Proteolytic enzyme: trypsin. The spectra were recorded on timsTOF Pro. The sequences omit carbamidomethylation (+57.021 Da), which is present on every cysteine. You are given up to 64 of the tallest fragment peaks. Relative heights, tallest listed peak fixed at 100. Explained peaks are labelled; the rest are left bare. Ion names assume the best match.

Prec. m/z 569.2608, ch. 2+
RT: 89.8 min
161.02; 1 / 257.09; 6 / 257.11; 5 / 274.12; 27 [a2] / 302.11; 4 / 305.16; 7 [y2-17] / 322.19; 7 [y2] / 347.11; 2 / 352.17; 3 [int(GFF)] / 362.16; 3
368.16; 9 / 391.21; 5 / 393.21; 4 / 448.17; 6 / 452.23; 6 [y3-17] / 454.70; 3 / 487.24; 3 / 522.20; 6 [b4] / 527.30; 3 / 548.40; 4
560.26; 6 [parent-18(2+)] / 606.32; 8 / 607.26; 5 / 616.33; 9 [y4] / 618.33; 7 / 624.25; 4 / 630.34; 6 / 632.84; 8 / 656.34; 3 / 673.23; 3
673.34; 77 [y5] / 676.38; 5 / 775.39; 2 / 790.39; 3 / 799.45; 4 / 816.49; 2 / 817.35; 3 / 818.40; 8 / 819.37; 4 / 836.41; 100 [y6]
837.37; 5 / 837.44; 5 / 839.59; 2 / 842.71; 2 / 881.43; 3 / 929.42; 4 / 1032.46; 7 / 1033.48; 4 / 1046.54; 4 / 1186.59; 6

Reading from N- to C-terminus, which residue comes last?
R, that is, arginine.

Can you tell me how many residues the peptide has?
8 amino acid residues.

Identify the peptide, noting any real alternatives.
- DWYGFFFR: 99%

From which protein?
phosphatidylserine decarboxylase (IZO911_LOCUS15920, A0A818IYE5, Adineta steineri), residues 71 to 78 (not unique: other genes encoding it, 4).

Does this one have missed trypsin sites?
No.

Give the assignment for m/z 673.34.
The ion observed at m/z 673.34 is y5. It represents the last 5 residues (GFFFR), charge 1+.